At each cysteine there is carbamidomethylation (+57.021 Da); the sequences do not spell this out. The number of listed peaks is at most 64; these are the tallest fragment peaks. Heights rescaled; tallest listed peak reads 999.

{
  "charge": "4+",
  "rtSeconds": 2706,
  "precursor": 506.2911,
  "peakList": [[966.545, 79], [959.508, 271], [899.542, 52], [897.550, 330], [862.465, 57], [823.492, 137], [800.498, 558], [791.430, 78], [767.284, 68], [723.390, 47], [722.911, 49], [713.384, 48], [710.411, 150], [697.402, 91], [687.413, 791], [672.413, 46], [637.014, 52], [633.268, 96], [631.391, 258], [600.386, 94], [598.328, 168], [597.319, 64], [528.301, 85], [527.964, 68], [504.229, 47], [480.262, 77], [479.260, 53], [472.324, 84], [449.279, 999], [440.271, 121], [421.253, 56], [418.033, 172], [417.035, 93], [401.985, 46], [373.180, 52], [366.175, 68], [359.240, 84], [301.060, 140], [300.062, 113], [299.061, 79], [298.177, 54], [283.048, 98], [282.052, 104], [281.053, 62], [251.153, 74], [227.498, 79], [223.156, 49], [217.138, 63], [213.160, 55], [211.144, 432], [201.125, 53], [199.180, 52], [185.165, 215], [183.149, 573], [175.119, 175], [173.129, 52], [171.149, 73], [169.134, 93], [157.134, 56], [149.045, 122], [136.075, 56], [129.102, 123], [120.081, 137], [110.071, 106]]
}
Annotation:
959.508: y8
631.391: y5
185.165: a2
175.119: y1
120.081: F immonium
110.071: H immonium
528.301: y13³⁺ 13C
791.430: y6
480.262: y8²⁺
527.964: y13³⁺
862.465: y7
421.253: y3
213.160: b2
637.014: y16³⁺
722.911: y12²⁺
Potential peptides:
  IVVEHLIMKPACPLFVR (99%)
Mods: only the fixed ones | Molecular formula: C94H156N24O21S2 | Error: +1.7 ppm | Backbone bonds with an ion: 10 of 16 | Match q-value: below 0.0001 | Source protein: Transmembrane protein 33 (TMEM33, A0ABI0P2V6) | Species: Bos taurus | Precursor neutral mass: 2021.135 Da
Further peaks fit a co-eluting peptide: IPLSQLLAR, charge 2, m/z 505.82; its peaks: b2 211.144, y3 359.240, y4 472.324, y5 600.386, y6 687.413, y7 800.498, y8 897.550

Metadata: In terms of species, the sample is from Bos taurus. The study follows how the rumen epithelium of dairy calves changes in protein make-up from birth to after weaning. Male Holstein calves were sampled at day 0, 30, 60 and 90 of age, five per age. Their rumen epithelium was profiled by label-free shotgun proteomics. Sample conditions: strain: Holstein; material: rumen epithelium. The digesting enzyme was trypsin. The mass spectrometer used was Q Exactive HF, with HCD as the fragmentation method.